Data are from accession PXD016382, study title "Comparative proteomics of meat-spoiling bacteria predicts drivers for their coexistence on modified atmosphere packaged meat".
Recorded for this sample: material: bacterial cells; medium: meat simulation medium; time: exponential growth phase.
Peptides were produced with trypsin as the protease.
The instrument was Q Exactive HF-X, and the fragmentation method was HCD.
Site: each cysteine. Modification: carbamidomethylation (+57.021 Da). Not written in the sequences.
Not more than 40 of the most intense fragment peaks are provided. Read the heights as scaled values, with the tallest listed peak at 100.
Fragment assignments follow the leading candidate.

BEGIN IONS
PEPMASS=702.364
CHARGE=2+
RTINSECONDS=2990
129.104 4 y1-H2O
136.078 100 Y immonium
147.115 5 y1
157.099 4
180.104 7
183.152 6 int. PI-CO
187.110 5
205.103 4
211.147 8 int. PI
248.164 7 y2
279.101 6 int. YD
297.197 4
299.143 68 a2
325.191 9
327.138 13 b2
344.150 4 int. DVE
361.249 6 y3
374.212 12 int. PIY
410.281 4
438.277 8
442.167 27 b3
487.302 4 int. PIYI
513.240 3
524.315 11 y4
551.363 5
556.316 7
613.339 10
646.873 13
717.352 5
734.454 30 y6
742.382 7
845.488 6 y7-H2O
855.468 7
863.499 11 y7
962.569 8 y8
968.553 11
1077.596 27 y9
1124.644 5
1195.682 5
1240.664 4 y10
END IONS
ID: YYDVEPIYITK (90%)
PTMs: none
Theoretical neutral mass: 1402.7020 Da
Backbone bonds with an ion: 9 of 10
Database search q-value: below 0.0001
Protein: D-alanine--D-alanine ligase (ddl, A0A5F0MGW6)
Protein positions: 32-42
Measured neutral mass: 1402.713 Da